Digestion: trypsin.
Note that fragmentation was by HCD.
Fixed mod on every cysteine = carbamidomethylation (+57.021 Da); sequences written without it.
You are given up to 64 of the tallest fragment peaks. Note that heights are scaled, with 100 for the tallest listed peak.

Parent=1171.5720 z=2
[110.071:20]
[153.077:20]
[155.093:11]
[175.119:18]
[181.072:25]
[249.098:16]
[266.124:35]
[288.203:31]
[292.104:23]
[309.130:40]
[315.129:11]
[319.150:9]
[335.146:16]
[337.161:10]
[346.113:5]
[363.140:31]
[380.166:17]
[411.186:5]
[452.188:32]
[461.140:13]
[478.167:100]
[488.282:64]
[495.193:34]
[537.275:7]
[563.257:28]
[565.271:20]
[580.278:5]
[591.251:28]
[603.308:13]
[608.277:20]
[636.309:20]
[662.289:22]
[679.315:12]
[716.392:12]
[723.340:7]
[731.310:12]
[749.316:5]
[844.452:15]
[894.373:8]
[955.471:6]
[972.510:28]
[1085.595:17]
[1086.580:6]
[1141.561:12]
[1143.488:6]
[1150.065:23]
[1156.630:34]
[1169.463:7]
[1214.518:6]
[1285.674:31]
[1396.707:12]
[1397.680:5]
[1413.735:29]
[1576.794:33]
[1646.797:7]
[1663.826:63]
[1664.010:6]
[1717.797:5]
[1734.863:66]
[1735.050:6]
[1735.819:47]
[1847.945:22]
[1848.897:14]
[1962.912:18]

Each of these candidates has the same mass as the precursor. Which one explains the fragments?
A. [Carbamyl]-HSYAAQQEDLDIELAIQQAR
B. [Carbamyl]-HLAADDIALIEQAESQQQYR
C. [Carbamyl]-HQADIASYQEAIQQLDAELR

Answer: C

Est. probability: 99%
Fragment matches: y1 at 175.119; y2 at 288.203; y4 at 488.282; y5 at 603.308; y6 at 716.392; y7 at 844.452; y8 at 972.510; y9 at 1085.595; y10 at 1156.630; y11 at 1285.674; y12 at 1413.735; y13 at 1576.794; y14 at 1663.826; y15 at 1734.863; y16 at 1847.945; b1 at 181.072; b2 at 309.130; b3 at 380.166; b4 at 495.193; b5 at 608.277; b6 at 679.315; y12-NH3 at 1396.707; y14-NH3 at 1646.797; b2-NH3 at 292.104; b3-NH3 at 363.140; b4-NH3 at 478.167; b5-NH3 at 591.251; b6-NH3 at 662.289; b7-NH3 at 749.316; a1 at 153.077; int(QAD) at 315.129; imm. H at 110.071